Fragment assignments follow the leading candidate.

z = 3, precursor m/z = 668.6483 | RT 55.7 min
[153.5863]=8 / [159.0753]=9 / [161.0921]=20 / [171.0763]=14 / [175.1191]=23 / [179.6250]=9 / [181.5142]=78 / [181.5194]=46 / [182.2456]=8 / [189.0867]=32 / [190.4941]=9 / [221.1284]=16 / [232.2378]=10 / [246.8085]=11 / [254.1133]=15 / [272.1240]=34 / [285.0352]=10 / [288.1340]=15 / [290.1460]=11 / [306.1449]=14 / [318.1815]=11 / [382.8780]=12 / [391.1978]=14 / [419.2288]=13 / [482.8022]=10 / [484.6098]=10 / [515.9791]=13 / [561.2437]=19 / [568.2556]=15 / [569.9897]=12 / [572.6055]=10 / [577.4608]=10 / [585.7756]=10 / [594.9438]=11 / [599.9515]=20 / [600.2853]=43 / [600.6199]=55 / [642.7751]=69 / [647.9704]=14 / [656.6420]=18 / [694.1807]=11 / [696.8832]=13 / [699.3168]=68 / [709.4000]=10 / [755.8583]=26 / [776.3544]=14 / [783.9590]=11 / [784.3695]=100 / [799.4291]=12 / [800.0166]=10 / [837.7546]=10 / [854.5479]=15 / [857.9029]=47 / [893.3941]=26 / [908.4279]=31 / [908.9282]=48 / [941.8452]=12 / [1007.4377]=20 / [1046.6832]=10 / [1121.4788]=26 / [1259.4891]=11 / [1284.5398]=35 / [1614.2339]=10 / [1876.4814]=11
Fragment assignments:
y1: 175.1191
y2: 290.1460
y4: 568.2556
y7: 893.3941
y8: 1007.4377
y9: 1121.4788
y9^2: 561.2437
y10: 1284.5398
y10^2: 642.7751
y11^2: 699.3168
y12^2: 755.8583
y13^2: 784.3695
y15^2: 908.4279
b2: 189.0867
b15^2: 857.9029
b2-H2O: 171.0763
b3-H2O: 272.1240
a2: 161.0921
int TFG-H2O: 288.1340
int TFG: 306.1449
int FGL: 318.1815
int LYN: 391.1978
int TFGL: 419.2288
y15^2 13C: 908.9282
Peptide candidates: {"TSTFGLLYNNSTHFMDR": 0.99}
Mods: none
Monoisotopic mass: 2002.9207 Da
Share of listed intensity explained: 53%
Bonds covered: 11 of 16
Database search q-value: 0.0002
Species: Chlamydomonas reinhardtii
Order not fixed by the main ion series: T1-S2, T3-F4, S11-H13, F14-M15

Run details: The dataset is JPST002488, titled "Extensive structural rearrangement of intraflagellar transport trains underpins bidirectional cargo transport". This one is from Chlamydomonas reinhardtii. Proteolytic enzyme: trypsin. Acquired on Orbitrap Eclipse.